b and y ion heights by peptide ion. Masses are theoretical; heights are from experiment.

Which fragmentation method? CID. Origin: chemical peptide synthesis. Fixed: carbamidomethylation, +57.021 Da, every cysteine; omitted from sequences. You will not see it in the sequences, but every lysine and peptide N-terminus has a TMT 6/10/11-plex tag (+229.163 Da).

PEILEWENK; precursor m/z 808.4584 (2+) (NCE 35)
376.28/23% (y1),456.27/100% (b2)
490.32/65% (y2),569.35/76% (b3)
619.36/40% (y3),682.43/75% (b4)
811.48/54% (b5),934.48/59% (y5)
997.56/29% (b6),1047.57/74% (y6)
1126.60/47% (b7),1160.65/46% (y7)
1240.64/16% (b8),1289.69/6% (y8)

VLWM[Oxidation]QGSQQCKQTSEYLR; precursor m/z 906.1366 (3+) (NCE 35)
442.32/33% (b2),667.34/33% (y5)
878.95/100% (y12²⁺),971.49/33% (y14²⁺)
1133.57/33% (b15²⁺),1194.59/67% (y17²⁺)

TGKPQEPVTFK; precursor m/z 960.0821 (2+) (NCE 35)
331.22/4% (b1),376.28/20% (y1)
388.24/1% (b2),523.34/18% (y2)
550.33/4% (b6²⁺),598.86/2% (b7²⁺)
624.39/29% (y3),648.39/5% (b8²⁺)
698.91/3% (b9²⁺),723.46/2% (y4)
745.50/98% (b3),766.47/6% (y9²⁺)
772.45/5% (b10²⁺),794.98/24% (y10²⁺)
820.51/79% (y5),842.55/3% (b4)
949.56/4% (y6),970.61/12% (b5)
1077.61/2% (y7),1099.65/63% (b6)
1174.67/100% (y8),1196.70/1% (b7)
1295.77/21% (b8),1396.82/10% (b9)
1531.92/3% (y9),1543.89/12% (b10)
1588.95/6% (y10)

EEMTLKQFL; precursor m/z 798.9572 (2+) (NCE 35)
359.21/17% (b1),488.26/33% (b2)
489.81/5% (y6²⁺),595.85/52% (b6²⁺)
619.30/19% (b3),659.88/100% (b7²⁺)
720.34/23% (b4),733.41/71% (b8²⁺)
764.49/28% (y4),833.43/18% (b5)
877.57/17% (y5),978.62/24% (y6)
1109.66/29% (y7),1190.69/7% (b6)
1238.70/21% (y8)